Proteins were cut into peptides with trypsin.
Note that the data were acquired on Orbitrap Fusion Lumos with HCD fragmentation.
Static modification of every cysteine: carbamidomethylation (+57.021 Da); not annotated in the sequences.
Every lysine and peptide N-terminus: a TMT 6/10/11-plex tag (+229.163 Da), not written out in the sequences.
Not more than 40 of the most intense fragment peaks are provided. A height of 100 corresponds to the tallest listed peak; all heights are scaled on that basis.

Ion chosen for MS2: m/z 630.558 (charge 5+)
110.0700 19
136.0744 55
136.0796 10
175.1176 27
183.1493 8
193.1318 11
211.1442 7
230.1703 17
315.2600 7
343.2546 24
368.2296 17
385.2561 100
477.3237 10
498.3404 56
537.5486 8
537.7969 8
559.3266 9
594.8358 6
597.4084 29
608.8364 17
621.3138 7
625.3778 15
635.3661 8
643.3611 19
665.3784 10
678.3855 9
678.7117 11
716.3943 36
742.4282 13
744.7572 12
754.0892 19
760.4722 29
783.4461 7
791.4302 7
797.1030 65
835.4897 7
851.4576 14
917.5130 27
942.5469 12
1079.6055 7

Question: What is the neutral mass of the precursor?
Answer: That works out to 3147.754 Da: (m/z − 1.00728) × 5.

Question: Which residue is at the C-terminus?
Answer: R, arginine.

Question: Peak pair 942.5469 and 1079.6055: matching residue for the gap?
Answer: Gap: 137.0586 | Match: histidine (H) | Residue mass: 137.0589

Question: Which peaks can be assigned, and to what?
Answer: 175.1176 (y1+ +R), 385.2561 (y3+ +PI), 193.1318 (y3++), 498.3404 (y4+ +L), 597.4084 (y5+ +V), 760.4722 (y6+ +Y), 643.3611 (b5+), 742.4282 (b6+ +V), 942.5469 (b8+ +LS), 1079.6055 (b9+ +H), 608.8364 (b10++ +H), 665.3784 (b11++ +I), 835.4897 (b14++ +IAR), 635.3661 (b16+++ +PH), 678.3855 (b17+++ +E), 716.3943 (b18+++ +N), 754.0892 (b19+++ +L), 797.1030 (b20+++ +E), 851.4576 (b21+++ +Y), 368.2296 (y3-NH3+), 183.1493 (internal LP-CO), 211.1442 (internal LP), 110.0700 (Imm-H), 136.0744 (Imm-Y), 230.1703 (intact tag), 678.7117 (b17+++ 13C)

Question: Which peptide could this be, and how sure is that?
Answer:
1. VAGGEVLSHHIIARPHENLEYVLPIR (confidence 99%)